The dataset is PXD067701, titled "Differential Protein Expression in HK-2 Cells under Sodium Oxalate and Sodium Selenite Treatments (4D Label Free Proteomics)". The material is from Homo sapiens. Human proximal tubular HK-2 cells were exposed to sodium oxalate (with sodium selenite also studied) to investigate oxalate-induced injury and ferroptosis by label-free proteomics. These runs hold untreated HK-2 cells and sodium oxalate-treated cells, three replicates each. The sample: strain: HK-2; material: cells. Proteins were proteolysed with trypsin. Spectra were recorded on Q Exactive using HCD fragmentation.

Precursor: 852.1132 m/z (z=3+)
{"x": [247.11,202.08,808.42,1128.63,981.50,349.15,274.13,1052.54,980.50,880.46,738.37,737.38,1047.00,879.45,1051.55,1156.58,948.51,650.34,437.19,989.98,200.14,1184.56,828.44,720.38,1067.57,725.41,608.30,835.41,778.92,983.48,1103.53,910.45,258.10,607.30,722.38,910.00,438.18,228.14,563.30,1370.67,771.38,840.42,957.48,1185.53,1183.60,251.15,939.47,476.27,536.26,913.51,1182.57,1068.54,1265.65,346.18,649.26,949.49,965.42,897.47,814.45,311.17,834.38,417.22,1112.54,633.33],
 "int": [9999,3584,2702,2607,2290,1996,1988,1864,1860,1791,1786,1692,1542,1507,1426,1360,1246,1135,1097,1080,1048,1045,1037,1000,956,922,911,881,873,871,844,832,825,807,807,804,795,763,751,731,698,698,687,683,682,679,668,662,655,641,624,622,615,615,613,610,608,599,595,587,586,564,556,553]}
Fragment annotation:
y6+: 725.41
y9+ +DQV: 1067.57
b2+ +LH: 251.15
b6+: 771.38
b8+ +SV: 957.48
y2-H2O+: 200.14
b8-H2O+: 939.47
Top hit: LHIEDYSVSQTTLDQVFVNFAK
Confidence in the match: 60%
Next best: none in contention
Precursor neutral mass: 2553.318 Da
Looks chimeric with: LC(cam)YVALDFEQEMATAASSSSLEK (3+, m/z 850.74): b2+ 274.13, b3+ 437.19, b4+ 536.26, b5+ 607.30, y7+ 737.38, y8+ 808.42, b7+ 835.41, y9+ 879.45, y10+ 980.50, y11+ 1051.55, y12+ 1182.57